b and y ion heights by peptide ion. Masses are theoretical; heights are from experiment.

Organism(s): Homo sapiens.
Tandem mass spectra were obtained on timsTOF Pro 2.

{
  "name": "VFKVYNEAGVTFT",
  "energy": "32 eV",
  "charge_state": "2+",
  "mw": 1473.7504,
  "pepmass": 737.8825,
  "mz_array": [267.134,368.182,375.239,467.250,474.307,524.271,595.309,637.371,724.351,751.414,838.394,880.456,951.493,1001.457,1008.515,1100.526,1107.583,1208.631,1228.621],
  "intensity_array": [37.82,45.31,18.43,43.12,70.61,51.86,50.93,44.68,100.00,40.62,51.86,26.25,7.19,17.50,26.88,29.05,74.07,20.31,41.87],
  "ion": ["y2","y3","b3","y4","b4","y5","y6","b5","y7","b6","y8","b7","b8","y9","b9","y10","b10","b11","y11"]
}

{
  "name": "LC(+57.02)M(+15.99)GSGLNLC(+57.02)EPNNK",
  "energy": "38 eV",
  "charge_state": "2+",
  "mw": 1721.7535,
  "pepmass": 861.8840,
  "mz_array": [274.122,421.157,472.251,478.179,565.211,601.294,622.232,735.316,761.325,849.359,874.409,962.443,988.452,1101.536,1158.557,1245.589,1251.517,1302.611,1449.646],
  "intensity_array": [46.90,53.12,60.01,54.49,66.89,42.75,100.00,82.08,55.18,28.96,39.99,39.31,41.38,36.55,36.55,16.55,53.12,6.21,35.18],
  "ion": ["b2","b3","y4","b4","b5","y5","b6","b7","y6","b8","y7","b9","y8","y9","y10","y11","b11","y12","y13"]
}

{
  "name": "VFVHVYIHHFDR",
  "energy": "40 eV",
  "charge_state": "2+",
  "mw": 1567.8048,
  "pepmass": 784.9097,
  "mz_array": [483.271,574.273,582.340,711.332,745.403,824.416,858.487,987.480,995.546,1086.548,1223.607],
  "intensity_array": [53.81,22.79,33.54,34.81,22.16,42.41,100.00,48.10,47.46,68.36,44.31],
  "ion": ["b4","y4","b5","y5","b6","y6","b7","y7","b8","y8","y9"]
}

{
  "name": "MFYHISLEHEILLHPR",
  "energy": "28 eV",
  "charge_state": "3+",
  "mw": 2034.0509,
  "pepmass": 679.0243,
  "mz_array": [442.180,579.238,635.399,644.295,672.375,692.323,700.837,728.917,748.483,797.447,877.525,878.978,882.451,952.513,1021.481],
  "intensity_array": [52.34,66.85,42.07,78.03,56.54,65.43,52.34,67.77,42.07,100.00,50.49,40.65,63.09,59.81,24.77],
  "ion": ["b3","b4","y5","b10²⁺","y11²⁺","b5","b11²⁺","y12²⁺","y6","y13²⁺","y7","y14²⁺","b14²⁺","y15²⁺","b8"]
}

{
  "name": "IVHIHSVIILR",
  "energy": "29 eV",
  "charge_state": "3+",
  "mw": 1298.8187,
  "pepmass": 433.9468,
  "mz_array": [300.684,350.219,401.287,514.371,544.340,600.362,613.440,687.394,700.472,786.462,837.531,950.615],
  "intensity_array": [66.46,81.30,51.61,16.77,67.72,69.68,42.58,31.62,98.73,47.09,100.00,53.56],
  "ion": ["b5²⁺","b3","y3","y4","y9²⁺","b5","y5","b6","y6","b7","y7","y8"]
}

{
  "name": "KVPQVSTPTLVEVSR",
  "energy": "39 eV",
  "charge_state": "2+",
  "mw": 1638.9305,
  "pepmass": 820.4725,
  "mz_array": [325.223,453.282,490.262,552.350,589.330,639.382,702.414,740.430,803.462,900.515,1001.563,1088.595,1150.683,1187.663,1279.726,1315.722,1412.774],
  "intensity_array": [22.91,55.22,64.60,21.88,18.75,40.11,28.12,61.96,51.03,100.00,72.90,83.35,12.50,26.05,22.40,31.25,11.46],
  "ion": ["b3","b4","y4","b5","y5","b6","y6","b7","y7","y8","y9","y10","b11","y11","b12","y12","y13"]
}

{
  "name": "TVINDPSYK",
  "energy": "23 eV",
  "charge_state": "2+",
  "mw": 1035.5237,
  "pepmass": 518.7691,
  "mz_array": [314.207,397.208,494.261,543.277,609.288,723.331,836.415,890.425,935.483],
  "intensity_array": [85.79,44.04,50.93,44.95,62.84,11.01,100.00,38.53,28.44],
  "ion": ["b3","y3","y4","b5","y5","y6","y7","b8","y8"]
}

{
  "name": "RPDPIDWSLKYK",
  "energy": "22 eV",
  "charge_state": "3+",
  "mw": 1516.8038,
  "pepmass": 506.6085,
  "mz_array": [310.176,369.188,412.737,466.241,470.250,551.355,575.319,579.325,604.825,638.387,686.356,694.352,824.466,939.493,1052.578,1080.547],
  "intensity_array": [51.56,55.22,100.00,62.45,97.75,56.10,40.28,50.24,5.43,56.54,16.75,56.10,57.91,27.61,46.14,44.80],
  "ion": ["y2","b3","y6²⁺","b4","y7²⁺","y4","y9²⁺","b5","b10²⁺","y5","b11²⁺","b6","y6","y7","y8","b9"]
}

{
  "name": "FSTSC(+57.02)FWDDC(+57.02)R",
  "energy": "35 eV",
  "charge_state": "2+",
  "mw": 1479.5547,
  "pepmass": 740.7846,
  "mz_array": [235.108,565.203,730.286,751.283,898.351,1058.382,1145.414,1146.420,1246.462,1333.494],
  "intensity_array": [100.00,90.67,48.61,62.60,61.67,51.42,73.83,51.42,23.36,100.00],
  "ion": ["b2","y4","b6","y5","y6","y7","y8","b9","y9","y10"]
}

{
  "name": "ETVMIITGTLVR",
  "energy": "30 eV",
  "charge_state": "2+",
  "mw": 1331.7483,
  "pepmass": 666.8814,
  "mz_array": [231.098,274.187,330.166,387.271,461.206,488.319,545.341,574.291,646.388,687.375,759.472,788.422,845.444,872.556,1003.597,1059.575,1102.665,1203.713],
  "intensity_array": [25.02,19.30,24.90,14.87,63.23,12.38,90.09,47.34,96.63,22.29,100.00,8.08,13.04,62.84,33.25,3.26,21.78,7.69],
  "ion": ["b2","y2","b3","y3","b4","y4","y5","b5","y6","b6","y7","b7","b8","y8","y9","b10","y10","y11"]
}

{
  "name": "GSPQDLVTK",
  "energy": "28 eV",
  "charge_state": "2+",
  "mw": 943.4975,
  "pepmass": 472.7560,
  "mz_array": [248.160,347.229,460.313,575.340,703.398,800.451,887.483],
  "intensity_array": [43.92,76.61,96.24,100.00,85.06,83.15,66.36],
  "ion": ["y2","y3","y4","y5","y6","y7","y8"]
}

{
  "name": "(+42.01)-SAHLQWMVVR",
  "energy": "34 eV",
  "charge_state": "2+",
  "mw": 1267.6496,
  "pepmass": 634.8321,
  "mz_array": [274.187,338.146,373.256,451.230,504.296,579.289,690.376,765.368,818.434,896.408,931.518,995.477,1068.577],
  "intensity_array": [60.50,82.91,54.15,48.29,42.43,100.00,43.90,58.06,23.41,24.88,42.43,4.88,25.85],
  "ion": ["y2","b3","y3","b4","y4","b5","y5","b6","y6","b7","y7","b8","y8"]
}

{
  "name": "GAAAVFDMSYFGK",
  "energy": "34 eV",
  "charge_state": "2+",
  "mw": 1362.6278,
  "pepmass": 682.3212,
  "mz_array": [200.103,271.140,514.266,517.277,601.298,732.339,763.344,847.365,850.376,994.434,1093.502,1164.539],
  "intensity_array": [100.00,29.17,50.93,43.97,28.25,29.64,42.14,18.98,31.03,30.10,45.83,18.98],
  "ion": ["b3","b4","y4","b6","y5","y6","b8","y7","b9","y8","y9","y10"]
}